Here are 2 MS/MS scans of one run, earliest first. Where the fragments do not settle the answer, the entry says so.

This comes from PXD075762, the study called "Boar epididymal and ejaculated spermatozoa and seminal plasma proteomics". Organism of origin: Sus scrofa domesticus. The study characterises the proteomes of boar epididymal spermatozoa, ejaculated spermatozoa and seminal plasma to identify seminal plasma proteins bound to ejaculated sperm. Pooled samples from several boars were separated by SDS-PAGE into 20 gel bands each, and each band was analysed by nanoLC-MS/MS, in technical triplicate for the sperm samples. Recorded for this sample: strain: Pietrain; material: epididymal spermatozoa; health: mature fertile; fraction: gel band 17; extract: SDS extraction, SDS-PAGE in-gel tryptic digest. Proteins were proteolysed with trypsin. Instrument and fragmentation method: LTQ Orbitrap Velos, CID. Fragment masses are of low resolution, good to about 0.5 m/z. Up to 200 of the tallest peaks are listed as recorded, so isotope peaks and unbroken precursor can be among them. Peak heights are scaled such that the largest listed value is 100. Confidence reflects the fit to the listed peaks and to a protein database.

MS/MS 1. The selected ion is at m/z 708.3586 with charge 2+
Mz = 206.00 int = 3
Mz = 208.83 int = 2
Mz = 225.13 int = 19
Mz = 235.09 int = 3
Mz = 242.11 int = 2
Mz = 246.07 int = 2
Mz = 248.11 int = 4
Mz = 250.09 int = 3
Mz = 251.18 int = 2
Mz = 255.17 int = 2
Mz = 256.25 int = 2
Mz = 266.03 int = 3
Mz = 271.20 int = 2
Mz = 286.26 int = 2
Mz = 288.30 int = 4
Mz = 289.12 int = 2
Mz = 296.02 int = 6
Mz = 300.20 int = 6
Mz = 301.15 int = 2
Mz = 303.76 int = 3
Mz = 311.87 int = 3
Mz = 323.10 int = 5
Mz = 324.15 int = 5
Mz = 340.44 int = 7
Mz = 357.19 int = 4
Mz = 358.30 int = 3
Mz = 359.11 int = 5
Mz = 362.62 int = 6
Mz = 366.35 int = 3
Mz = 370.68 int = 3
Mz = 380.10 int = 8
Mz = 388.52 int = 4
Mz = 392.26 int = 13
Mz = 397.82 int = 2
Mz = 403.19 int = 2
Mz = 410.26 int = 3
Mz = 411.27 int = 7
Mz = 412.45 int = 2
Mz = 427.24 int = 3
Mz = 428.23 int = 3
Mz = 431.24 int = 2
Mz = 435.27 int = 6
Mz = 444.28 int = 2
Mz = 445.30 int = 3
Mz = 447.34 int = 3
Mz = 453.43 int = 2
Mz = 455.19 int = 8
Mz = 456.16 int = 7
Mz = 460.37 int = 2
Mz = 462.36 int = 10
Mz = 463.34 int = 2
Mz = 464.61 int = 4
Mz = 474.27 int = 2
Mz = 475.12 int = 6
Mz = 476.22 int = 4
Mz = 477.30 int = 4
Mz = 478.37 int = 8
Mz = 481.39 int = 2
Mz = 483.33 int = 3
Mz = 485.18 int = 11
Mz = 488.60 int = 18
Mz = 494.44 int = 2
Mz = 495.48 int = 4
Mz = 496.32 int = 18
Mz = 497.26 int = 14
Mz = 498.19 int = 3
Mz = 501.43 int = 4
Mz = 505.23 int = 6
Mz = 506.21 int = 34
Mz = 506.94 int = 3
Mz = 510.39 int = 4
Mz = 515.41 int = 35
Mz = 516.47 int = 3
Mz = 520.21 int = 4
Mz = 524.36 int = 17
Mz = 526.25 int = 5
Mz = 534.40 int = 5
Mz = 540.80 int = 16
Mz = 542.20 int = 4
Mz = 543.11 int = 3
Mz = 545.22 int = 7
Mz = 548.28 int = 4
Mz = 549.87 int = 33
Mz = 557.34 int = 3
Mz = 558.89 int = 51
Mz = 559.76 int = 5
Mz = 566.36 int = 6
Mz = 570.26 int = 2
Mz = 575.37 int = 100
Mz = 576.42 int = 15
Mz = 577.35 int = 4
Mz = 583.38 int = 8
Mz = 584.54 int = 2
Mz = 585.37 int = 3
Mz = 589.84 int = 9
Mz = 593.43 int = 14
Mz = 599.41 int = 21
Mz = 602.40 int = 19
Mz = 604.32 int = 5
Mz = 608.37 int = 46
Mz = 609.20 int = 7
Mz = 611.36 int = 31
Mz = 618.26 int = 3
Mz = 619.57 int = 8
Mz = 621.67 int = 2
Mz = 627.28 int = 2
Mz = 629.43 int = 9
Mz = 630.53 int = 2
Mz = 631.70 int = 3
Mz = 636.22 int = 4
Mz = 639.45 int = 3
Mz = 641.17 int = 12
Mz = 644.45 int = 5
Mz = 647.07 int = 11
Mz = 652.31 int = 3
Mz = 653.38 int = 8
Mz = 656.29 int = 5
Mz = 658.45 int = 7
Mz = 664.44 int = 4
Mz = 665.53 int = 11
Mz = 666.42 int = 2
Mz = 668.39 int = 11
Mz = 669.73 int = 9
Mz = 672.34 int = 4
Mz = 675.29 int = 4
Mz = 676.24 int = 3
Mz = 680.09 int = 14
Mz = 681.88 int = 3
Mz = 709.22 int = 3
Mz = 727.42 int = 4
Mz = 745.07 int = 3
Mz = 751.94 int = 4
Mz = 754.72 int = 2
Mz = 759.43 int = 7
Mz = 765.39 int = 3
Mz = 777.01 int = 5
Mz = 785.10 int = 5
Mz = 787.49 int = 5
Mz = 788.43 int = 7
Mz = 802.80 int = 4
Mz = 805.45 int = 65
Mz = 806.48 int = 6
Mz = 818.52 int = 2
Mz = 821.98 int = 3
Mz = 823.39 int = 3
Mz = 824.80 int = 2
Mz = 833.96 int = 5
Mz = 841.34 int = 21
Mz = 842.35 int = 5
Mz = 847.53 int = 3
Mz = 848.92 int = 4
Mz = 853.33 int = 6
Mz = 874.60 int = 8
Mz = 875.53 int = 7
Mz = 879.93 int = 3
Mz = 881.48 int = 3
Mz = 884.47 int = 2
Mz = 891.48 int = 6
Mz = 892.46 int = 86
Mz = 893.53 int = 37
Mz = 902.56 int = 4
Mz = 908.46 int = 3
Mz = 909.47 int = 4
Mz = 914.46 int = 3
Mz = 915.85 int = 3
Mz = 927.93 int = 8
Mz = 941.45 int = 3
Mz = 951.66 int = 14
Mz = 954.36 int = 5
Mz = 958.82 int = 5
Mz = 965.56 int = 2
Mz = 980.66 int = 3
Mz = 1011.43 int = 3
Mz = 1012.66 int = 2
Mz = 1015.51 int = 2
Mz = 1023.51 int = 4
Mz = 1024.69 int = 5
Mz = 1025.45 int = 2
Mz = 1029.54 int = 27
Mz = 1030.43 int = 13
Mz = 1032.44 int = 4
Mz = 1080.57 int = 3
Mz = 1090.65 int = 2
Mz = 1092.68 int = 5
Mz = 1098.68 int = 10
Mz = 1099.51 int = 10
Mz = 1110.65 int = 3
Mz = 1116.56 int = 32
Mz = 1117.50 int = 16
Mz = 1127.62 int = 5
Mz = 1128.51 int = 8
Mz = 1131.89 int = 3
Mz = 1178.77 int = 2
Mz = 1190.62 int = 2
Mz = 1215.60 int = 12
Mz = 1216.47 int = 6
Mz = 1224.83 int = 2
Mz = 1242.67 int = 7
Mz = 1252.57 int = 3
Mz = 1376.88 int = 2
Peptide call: SLVSHSN[Deamidated]DLSSLR [probable]
Chemical formula: C58H98N18O23
Fragment assignments: y2 288.30, b3 300.20, y4-H2O 444.28, y4-NH3 445.30, y4 462.36, y4 M+1 463.34, a5 496.32, b5-H2O 506.21, y9(2+) 515.41, b5 524.36, y10-H2O(2+) 549.87, y5-H2O 557.34, y10(2+) 558.89, y5 575.37, y5 M+1 576.42, a6 583.38, b6-H2O 593.43, y11-H2O(2+) 599.41, y11(2+) 608.37, b6 611.36, y7-NH3 788.43, y7 805.45, y7 M+1 806.48, b8-H2O 823.39, b8 841.34, b8 M+1 842.35, y8 892.46, y8 M+1 893.53, b10-H2O 1023.51, y9 1029.54, y9 M+1 1030.43, y10 1116.56, y10 M+1 1117.50, b11 1128.51, y11 1215.60, y11 M+1 1216.47

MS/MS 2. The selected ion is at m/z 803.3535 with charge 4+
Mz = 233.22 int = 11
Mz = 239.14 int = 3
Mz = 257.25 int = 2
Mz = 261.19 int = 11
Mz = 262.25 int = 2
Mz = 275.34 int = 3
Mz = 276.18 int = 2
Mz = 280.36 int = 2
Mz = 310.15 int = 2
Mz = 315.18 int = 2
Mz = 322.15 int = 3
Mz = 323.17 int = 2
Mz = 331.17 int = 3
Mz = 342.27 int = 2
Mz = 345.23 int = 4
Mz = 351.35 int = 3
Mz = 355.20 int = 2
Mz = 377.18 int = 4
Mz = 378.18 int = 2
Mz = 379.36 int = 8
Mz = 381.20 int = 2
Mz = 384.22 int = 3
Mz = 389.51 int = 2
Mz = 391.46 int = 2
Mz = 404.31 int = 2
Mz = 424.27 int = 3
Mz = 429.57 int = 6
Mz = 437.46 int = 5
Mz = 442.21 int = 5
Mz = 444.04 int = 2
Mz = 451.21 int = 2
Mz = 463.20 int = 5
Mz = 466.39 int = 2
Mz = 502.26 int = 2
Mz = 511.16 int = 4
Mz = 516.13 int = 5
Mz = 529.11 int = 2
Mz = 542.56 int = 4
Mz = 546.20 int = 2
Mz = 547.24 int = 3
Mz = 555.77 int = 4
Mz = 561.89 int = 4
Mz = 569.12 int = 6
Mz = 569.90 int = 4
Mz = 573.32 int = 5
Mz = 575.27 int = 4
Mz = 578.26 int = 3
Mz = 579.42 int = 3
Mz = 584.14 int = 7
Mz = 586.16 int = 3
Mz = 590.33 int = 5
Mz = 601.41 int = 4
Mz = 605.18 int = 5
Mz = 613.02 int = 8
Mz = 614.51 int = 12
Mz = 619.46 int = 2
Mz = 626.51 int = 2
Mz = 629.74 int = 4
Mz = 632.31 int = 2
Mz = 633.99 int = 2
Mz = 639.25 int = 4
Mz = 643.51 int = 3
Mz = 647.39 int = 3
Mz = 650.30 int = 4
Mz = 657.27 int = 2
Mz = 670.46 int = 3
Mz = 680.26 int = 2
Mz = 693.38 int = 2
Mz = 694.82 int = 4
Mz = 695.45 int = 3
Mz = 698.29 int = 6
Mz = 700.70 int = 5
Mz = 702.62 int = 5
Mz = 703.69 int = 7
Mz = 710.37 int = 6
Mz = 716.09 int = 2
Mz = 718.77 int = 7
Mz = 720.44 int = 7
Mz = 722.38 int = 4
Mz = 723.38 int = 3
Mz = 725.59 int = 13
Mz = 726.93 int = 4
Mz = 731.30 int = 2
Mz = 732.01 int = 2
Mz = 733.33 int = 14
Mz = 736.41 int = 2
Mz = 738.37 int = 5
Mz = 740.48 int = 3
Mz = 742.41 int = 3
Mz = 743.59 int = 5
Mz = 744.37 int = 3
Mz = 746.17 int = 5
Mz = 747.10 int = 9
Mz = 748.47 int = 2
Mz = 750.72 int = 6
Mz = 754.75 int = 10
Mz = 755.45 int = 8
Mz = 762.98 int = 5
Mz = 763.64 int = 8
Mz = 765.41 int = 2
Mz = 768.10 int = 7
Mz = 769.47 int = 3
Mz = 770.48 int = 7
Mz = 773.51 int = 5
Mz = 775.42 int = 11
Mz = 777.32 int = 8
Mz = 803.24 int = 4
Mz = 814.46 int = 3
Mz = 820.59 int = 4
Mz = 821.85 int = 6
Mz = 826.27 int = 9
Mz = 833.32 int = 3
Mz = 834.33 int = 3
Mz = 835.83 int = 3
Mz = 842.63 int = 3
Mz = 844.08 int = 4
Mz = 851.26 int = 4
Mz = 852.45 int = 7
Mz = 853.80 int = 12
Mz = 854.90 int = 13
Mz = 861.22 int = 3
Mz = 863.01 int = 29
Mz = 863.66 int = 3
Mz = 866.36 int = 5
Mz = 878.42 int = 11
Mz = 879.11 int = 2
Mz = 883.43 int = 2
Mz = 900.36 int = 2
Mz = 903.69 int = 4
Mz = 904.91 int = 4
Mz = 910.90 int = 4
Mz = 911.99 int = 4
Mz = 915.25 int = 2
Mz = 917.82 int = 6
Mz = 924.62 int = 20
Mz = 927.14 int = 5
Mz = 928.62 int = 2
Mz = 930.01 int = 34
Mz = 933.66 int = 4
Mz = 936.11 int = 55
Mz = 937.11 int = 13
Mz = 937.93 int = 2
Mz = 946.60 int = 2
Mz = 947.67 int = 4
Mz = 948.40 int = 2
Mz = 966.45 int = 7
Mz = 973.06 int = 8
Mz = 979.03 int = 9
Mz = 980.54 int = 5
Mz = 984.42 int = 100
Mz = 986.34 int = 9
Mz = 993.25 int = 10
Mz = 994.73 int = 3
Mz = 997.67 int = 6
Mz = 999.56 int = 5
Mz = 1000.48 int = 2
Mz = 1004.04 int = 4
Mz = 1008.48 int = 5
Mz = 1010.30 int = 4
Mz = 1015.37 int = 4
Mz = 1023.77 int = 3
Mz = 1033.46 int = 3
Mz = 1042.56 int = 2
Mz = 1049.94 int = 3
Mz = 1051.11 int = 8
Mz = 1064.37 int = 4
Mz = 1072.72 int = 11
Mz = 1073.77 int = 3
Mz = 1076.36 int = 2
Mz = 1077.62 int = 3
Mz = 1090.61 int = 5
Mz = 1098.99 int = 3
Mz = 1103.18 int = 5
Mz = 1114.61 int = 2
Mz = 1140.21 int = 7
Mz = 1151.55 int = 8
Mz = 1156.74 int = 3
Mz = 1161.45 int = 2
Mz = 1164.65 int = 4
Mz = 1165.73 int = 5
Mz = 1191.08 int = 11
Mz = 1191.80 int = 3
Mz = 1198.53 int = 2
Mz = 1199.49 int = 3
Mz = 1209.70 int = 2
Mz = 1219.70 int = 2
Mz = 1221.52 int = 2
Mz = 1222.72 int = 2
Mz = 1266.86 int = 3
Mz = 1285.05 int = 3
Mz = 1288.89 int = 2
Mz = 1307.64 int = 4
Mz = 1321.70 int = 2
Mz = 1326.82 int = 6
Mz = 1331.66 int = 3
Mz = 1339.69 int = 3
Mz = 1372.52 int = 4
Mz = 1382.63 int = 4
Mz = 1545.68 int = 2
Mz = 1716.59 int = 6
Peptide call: FIYGGC[Carbamidomethyl]QGNNNNFQSEN[Deamidated]VC[Carbamidomethyl]KDIC[Carbamidomethyl]SQKK [likely]; else FIYGGC[Carbamidomethyl]QGNNNNFQ[Deamidated]SENVC[Carbamidomethyl]KDIC[Carbamidomethyl]SQKK [unlikely]
These differ only in where the modification sits.
Fragment assignments (first sequence): a2 233.22, b2 261.19, b3 424.27, y5 650.30, b6 698.29, b7 826.27, y14-H2O(2+) 853.80, y14(2+) 863.01, y7 878.42, y24(3+) 930.01, y15(2+) 936.11, y25(3+) 984.42, y16(2+) 993.25